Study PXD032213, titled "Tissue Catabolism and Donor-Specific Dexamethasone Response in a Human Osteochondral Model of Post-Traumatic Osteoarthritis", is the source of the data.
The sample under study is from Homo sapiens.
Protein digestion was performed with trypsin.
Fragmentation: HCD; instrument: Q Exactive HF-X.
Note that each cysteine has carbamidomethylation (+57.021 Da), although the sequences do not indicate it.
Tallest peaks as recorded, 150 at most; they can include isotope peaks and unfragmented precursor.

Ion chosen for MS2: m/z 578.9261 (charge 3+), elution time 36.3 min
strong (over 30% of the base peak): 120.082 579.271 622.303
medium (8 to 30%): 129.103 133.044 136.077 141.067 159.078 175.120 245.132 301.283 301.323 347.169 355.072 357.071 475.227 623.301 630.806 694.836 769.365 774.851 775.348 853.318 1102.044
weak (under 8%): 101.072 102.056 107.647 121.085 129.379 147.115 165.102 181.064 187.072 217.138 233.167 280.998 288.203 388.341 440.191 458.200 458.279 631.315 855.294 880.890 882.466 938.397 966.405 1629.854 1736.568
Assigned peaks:
- 175.120: y1
- 347.169: y3
- 475.227: y4
- 622.303: y5
- 769.365: y6
- 630.806: y11^2
- 694.836: y12^2
- 774.851: y13^2
- 187.072: b2
- 853.318: b8
- 966.405: b9
- 458.200: y4-17
- 159.078: a2
- 101.072: immonium Q
- 102.056: immonium E
- 120.082: immonium F
- 133.044: immonium C(cam)
- 121.085: immonium F iso1
- 623.301: y5 iso1
- 775.348: y13^2 iso1
Possible sequences:
#1 GECQAEGVLFFQGDR plus a sodium ion in place of a proton (+21.982 Da), site not determined (0.90)
From protein: Hemopexin (HPX, P02790); Residues: 152-166; Species: Homo sapiens